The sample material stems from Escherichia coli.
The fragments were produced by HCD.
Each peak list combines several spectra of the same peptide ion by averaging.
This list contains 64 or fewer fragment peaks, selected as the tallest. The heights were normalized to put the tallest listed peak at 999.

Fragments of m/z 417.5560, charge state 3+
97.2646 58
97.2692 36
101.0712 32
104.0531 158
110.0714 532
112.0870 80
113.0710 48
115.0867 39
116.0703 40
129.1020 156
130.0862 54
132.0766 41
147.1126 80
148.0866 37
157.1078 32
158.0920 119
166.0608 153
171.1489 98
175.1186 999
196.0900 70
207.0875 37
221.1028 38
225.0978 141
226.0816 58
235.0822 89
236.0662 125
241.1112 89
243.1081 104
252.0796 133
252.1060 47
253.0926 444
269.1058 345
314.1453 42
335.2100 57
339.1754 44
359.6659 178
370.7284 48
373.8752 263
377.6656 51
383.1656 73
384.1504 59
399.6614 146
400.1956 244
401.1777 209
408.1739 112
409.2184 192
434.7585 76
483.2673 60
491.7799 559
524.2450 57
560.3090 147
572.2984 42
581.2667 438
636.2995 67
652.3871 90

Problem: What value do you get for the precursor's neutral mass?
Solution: 1249.646 Da [(m/z − 1.00728) × 3].

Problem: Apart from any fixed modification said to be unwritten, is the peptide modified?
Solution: No, none to report.

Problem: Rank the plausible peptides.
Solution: {"MHNQAPIQRR": "99%"}

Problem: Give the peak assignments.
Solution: {"175.1186": "y1", "491.7799": "y8^2", "110.0714": "immonium H", "269.1058": "b2", "373.8752": "y9^3", "104.0531": "immonium M", "560.3090": "y9^2", "158.0920": "y1-17", "243.1081": "int NQ", "652.3871": "y5-17", "241.1112": "a2", "112.0870": "immonium R-17", "434.7585": "y7^2", "483.2673": "y8-17^2", "335.2100": "y5^2", "370.7284": "y6^2", "252.1060": "int HN", "314.1453": "int NQA", "101.0712": "immonium Q", "157.1078": "y1-18"}